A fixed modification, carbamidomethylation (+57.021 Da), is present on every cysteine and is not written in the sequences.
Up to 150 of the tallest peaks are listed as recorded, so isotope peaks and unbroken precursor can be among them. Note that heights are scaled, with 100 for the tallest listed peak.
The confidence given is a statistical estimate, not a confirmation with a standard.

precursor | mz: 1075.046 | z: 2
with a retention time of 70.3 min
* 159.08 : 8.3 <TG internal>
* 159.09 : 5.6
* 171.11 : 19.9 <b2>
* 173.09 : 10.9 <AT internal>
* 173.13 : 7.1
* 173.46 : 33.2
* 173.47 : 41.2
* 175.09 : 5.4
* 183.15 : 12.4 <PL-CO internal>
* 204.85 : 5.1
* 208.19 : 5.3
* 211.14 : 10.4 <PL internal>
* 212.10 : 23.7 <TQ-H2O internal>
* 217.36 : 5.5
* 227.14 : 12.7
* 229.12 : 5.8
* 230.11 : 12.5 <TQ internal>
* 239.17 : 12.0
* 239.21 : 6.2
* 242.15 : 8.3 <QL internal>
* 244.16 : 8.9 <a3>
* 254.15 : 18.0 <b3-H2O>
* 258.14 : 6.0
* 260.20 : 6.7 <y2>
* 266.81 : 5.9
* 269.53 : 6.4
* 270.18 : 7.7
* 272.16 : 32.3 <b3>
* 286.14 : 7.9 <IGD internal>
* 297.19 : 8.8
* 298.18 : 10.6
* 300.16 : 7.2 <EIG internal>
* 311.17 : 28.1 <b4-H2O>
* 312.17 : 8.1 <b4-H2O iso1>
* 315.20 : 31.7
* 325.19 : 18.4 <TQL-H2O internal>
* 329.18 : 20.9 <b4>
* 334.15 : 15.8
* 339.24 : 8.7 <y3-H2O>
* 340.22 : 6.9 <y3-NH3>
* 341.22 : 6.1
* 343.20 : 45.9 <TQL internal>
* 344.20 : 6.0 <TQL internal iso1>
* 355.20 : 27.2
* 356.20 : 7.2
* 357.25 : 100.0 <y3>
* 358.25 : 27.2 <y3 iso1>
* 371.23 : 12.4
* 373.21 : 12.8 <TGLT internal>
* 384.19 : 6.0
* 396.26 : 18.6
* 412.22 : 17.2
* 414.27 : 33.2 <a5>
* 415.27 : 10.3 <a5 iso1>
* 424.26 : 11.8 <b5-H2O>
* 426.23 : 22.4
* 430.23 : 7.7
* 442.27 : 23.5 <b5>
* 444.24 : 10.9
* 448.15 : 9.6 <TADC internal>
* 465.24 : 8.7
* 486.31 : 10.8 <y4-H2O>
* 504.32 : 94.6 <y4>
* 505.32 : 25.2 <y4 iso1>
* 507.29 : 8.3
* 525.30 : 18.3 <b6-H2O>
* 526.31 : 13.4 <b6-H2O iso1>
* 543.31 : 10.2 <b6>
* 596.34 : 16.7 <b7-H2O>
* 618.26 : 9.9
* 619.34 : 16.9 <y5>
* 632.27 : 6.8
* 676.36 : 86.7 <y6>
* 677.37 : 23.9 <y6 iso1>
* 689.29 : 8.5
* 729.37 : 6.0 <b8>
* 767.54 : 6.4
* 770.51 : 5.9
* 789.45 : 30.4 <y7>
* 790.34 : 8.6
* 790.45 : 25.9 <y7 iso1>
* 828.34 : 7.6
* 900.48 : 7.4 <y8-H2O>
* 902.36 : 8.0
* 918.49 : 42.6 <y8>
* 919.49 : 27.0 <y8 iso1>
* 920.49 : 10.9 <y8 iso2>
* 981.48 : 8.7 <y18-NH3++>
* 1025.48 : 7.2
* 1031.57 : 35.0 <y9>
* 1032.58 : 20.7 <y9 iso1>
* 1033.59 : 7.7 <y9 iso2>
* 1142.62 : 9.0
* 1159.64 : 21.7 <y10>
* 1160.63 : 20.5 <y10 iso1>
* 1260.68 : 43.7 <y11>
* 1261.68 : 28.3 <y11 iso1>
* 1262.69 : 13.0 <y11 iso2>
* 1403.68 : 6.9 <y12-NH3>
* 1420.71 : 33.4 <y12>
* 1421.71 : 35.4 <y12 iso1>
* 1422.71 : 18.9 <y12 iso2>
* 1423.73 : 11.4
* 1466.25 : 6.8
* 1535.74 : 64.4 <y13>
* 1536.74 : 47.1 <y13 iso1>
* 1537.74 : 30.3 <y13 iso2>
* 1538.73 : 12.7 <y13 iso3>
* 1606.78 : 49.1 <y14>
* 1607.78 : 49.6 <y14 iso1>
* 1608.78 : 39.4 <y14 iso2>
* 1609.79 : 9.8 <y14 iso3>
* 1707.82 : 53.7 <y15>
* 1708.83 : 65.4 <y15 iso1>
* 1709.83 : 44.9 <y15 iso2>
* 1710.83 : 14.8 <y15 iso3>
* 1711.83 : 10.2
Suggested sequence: VATGLTADCTQLEIGDFPLK
P(correct): 99%
Competing matches: none
Modified residues: only the fixed ones
Formula: C94H153N23O32S
Theoretical neutral mass: 2148.0773 Da
Backbone bonds with an ion: 17 of 19
Neutral mass: 2148.077 Da

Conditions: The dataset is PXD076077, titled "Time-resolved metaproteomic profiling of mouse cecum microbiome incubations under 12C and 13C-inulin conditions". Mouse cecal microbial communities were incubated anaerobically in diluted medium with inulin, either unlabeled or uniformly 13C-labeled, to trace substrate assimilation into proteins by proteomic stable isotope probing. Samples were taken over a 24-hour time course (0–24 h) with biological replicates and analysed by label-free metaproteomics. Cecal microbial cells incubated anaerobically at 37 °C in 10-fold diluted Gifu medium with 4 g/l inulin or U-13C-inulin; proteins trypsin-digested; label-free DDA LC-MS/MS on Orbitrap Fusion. Digestion: trypsin. Note that the data were acquired on Orbitrap Fusion with HCD fragmentation.